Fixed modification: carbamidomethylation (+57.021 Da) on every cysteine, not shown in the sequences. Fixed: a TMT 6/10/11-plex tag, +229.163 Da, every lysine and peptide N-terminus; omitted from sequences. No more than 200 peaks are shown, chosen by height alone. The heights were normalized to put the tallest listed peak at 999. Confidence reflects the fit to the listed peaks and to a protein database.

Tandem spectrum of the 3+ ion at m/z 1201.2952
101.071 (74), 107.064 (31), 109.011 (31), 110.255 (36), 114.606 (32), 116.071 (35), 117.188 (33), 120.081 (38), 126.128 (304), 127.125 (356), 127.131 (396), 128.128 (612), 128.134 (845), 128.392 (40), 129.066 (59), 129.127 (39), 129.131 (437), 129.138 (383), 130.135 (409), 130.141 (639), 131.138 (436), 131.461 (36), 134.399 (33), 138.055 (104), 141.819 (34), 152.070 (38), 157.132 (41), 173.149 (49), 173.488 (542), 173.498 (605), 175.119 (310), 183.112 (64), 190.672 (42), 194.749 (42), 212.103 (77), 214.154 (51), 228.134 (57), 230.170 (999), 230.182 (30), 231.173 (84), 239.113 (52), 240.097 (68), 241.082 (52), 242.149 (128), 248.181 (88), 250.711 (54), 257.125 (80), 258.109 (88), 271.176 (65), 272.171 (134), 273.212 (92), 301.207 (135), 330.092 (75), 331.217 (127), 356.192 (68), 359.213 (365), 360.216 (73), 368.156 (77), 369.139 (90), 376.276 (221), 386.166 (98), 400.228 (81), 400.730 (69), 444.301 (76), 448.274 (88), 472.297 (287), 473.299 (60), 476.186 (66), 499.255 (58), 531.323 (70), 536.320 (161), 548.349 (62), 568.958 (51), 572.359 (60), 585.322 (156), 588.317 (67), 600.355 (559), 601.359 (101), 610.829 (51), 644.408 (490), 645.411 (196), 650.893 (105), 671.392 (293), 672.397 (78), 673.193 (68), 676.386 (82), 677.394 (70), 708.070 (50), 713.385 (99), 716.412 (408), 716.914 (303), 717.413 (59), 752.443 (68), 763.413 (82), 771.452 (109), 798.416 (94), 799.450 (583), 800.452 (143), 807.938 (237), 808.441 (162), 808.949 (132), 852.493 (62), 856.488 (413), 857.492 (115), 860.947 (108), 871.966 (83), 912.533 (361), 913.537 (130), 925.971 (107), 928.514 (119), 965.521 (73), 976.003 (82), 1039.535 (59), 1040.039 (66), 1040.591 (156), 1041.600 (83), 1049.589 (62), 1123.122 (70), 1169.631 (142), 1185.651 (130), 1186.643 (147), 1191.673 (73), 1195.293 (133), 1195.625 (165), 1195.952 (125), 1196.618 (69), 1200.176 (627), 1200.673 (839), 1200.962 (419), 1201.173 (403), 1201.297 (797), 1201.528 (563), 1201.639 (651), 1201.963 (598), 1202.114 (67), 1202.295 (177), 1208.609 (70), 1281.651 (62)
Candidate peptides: {"ELQAQLQEQQVQVE(co2)MDMSKPDLTAALR": "80%", "anything else": "20%"}
Assignments:
101.07 Q immonium
126.13 reporter
127.13 reporter
127.13 reporter
128.13 reporter
128.13 reporter
129.13 reporter
129.13 reporter
129.14 reporter
130.14 reporter
130.14 reporter
131.14 reporter
175.12 y1
214.15 int(LQ-CO)
228.13 int(QV)
230.17 intact tag
231.17 intact tag iso1
240.10 int(QE-H2O)
242.15 int(LQ)
257.13 int(QQ)
258.11 int(QE)
271.18 y2-NH3
331.22 a1
356.19 int(QQV)
359.21 b1
360.22 b1 iso1
368.16 int(QEQ-H2O)
386.17 int(QEQ)
444.30 a2
472.30 b2
473.30 b2 iso1
531.32 y5
572.36 a3
600.36 b3
601.36 b3 iso1
644.41 y6
645.41 y6 iso1
650.89 y10++
671.39 b4
672.40 b4 iso1
716.41 y11++
716.91 y11++ iso1
717.41 y11++ iso2
771.45 a5
799.45 b5
800.45 b5 iso1
856.49 y8
857.49 y8 iso1
912.53 b6
913.54 b6 iso1
1039.54 y16++
1040.04 y16++ iso1
1040.59 b7
1041.60 b7 iso1
1169.63 b8
1195.29 precursor-H2O+++
1195.63 precursor-H2O+++ iso1
1195.95 precursor-H2O+++ iso2
1201.30 precursor+++
1201.64 precursor+++ iso1
1208.61 y19-NH3++

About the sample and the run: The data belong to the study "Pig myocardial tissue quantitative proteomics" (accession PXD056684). Source species: Sus scrofa domesticus. Sample details: strain: Large White; material: myocardial tissue. Proteolysis was carried out with trypsin. Instrument = Orbitrap Fusion; fragmentation = HCD.